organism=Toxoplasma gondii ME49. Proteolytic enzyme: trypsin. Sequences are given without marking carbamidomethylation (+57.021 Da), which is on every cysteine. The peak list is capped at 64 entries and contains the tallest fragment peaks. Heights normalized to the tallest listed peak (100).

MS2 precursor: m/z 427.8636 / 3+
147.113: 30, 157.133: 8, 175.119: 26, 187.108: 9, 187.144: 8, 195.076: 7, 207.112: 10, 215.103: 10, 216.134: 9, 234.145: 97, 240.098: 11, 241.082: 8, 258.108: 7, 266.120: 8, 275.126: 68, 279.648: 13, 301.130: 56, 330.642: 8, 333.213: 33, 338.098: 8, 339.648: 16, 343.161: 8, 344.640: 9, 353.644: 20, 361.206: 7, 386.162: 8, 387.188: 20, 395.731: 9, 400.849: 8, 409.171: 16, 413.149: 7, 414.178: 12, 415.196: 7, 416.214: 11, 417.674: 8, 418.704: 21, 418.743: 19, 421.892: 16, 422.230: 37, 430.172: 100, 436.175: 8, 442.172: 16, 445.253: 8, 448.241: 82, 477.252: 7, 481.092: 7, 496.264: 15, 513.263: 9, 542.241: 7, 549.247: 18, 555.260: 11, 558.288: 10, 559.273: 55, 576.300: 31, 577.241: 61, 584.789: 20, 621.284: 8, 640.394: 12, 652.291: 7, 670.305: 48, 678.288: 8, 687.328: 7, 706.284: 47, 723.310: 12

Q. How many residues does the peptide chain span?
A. Number of residues: 10.

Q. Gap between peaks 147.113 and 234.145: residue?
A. Gap of 87.032 observed, consistent with residue mass 87.032 for serine (S).

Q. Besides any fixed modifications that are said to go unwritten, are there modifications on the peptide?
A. No, none.

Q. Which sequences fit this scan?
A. YHEFEQDVSK - confident, 99%

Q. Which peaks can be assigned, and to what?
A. 147.113 -> y1; 187.108 -> VS internal; 215.103 -> DV internal; 216.134 -> y2-H2O; 234.145 -> y2; 240.098 -> EQ-H2O internal; 258.108 -> EQ internal; 279.648 -> y5-H2O 2+; 301.130 -> b2; 333.213 -> y3; 343.161 -> QDV internal; 344.640 -> b5-H2O 2+; 353.644 -> b5 2+; 414.178 -> HEF internal; 417.674 -> b6 2+; 430.172 -> b3; 448.241 -> y4; 549.247 -> a4; 558.288 -> y5-H2O; 559.273 -> y5-NH3; 576.300 -> y5; 577.241 -> b4; 678.288 -> a5; 687.328 -> y6-H2O; 706.284 -> b5

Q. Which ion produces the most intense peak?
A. m/z 430.172 is b3: the first 3 residues (YHE), charge 1+.

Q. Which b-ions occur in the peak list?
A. b2, b3, b4, b5 and b6.

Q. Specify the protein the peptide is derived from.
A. Eukaryotic translation initiation factor 3 subunit H (TGME49_251500, A0A125YRK5), residues 407 to 416.